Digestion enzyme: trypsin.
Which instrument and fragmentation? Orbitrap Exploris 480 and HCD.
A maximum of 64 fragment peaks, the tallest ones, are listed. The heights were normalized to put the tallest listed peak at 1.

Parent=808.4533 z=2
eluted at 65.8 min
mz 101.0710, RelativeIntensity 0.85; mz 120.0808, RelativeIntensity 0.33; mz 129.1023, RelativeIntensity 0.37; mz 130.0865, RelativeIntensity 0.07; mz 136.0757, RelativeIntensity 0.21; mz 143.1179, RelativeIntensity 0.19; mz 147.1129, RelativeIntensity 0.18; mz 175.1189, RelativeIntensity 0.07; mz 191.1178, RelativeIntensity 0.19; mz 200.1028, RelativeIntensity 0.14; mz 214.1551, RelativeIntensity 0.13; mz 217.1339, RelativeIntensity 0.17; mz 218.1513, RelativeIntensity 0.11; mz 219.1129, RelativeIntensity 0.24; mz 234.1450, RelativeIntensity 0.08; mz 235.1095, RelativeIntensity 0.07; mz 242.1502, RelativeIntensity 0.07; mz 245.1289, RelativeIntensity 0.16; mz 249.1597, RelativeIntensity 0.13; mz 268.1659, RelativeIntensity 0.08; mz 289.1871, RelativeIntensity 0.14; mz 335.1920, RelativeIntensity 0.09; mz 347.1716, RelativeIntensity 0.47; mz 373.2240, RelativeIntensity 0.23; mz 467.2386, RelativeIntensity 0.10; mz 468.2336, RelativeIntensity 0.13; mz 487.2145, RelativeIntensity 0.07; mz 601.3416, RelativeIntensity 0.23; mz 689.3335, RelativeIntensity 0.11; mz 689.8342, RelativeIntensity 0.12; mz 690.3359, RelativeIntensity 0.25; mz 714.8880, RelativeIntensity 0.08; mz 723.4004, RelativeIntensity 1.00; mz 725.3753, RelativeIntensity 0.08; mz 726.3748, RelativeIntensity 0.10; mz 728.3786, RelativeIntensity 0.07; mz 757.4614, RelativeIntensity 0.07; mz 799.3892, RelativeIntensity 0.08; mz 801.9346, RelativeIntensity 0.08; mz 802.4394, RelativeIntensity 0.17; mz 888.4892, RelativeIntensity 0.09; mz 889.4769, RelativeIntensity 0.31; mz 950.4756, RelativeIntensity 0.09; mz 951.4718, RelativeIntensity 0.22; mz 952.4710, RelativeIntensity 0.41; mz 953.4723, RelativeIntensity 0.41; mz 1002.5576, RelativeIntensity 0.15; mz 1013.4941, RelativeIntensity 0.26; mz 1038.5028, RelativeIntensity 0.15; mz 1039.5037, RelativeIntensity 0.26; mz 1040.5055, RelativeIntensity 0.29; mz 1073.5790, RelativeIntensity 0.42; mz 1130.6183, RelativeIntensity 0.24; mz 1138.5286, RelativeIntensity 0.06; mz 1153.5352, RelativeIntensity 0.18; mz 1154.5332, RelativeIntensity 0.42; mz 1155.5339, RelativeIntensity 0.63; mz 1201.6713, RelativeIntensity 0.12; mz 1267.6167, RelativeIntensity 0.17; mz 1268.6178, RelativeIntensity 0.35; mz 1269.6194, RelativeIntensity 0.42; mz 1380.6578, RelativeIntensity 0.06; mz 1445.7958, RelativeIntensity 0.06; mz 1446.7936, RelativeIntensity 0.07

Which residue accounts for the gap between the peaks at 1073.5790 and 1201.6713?
Taking the difference yields 128.0923, in agreement with lysine (K), residue mass 128.0950.

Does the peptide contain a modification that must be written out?
The answer is no.

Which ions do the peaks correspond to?
147.1129 y(1), 218.1513 y(2), 289.1871 y(3), 757.4614 y(7), 1073.5790 y(10), 1201.6713 y(11), 601.3416 y(11)^2, 1445.7958 y(13), 723.4004 y(13)^2, 268.1659 b(3), 129.1023 y(1)-18, 130.0865 y(1)-17, 714.8880 y(13)-17^2, 143.1179 a(2), 373.2240 int PFK, 101.0710 imm. Q, 120.0808 imm. F, 1446.7936 y(13) isotope

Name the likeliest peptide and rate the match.
GIPFKGQMLNQIAAK
How sure: 99%
Next best: none found

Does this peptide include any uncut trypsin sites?
1, located after K5.

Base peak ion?
m/z 723.4004: y(13)^2, the last 13 residues (PFKGQMLNQIAAK), charge 2+.